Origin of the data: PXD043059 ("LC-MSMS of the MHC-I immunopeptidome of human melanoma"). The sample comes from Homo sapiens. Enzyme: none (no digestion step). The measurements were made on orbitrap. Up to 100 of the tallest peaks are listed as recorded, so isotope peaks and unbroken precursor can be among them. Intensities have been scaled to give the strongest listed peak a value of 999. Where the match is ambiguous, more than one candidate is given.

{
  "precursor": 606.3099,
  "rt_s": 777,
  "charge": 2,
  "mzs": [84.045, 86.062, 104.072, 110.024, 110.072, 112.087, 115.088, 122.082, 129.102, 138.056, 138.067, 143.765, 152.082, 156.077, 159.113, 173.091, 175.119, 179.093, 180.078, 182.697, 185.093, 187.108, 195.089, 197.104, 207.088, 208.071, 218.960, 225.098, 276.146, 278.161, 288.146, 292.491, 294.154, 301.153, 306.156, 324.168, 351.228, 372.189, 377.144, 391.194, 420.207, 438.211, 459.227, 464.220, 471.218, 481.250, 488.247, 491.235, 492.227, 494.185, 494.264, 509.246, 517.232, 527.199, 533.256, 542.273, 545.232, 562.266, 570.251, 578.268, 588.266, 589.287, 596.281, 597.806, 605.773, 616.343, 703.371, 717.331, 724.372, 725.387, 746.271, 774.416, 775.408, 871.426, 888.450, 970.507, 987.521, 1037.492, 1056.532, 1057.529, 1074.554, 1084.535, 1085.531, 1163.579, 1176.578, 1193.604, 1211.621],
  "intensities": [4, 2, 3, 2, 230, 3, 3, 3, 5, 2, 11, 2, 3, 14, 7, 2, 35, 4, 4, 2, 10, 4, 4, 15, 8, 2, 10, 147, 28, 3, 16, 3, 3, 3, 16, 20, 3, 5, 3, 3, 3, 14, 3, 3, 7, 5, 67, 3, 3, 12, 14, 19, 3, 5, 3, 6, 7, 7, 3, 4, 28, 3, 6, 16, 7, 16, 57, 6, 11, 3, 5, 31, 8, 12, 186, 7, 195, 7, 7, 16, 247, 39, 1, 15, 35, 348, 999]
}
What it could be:
1. HSVNASKPSER [99%]
Modified residues: none
Formula: C49H82N18O18
Bonds covered: 9 of 10
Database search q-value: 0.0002
Source protein: Serine/threonine-protein kinase PLK1 (PLK1, P53350)
Residues: 382-392
Species: Homo sapiens
Labelled peaks:
  1211.621 prec
  1074.554 y(10)
  110.072 imm(H)
  987.521 y(9)
  888.450 y(8)
  225.098 b(2)
  488.247 y(4)
  703.371 y(6)
  175.119 y(1)
  774.416 y(7)
  324.168 b(3)
  509.246 b(5)
  616.343 y(5)
  1057.529 y(10)-NH3
  306.156 b(3)-H2O
  197.104 a(2)
  438.211 b(4)
  494.264 y(9)²⁺
  871.426 y(8)-NH3
  724.372 b(7)
  185.093 int PS
  207.088 b(2)-H2O
  159.113 int SV-CO
  1037.492 b(10)
  471.218 y(4)-NH3
  596.281 b(6)
  481.250 a(5)
  372.189 int SVNA
  84.045 imm(E-H2O)
  187.108 int SV
  578.268 b(6)-H2O
  491.235 b(5)-H2O
  112.087 imm(R-NH3)
  301.153 int SVN
  391.194 y(3)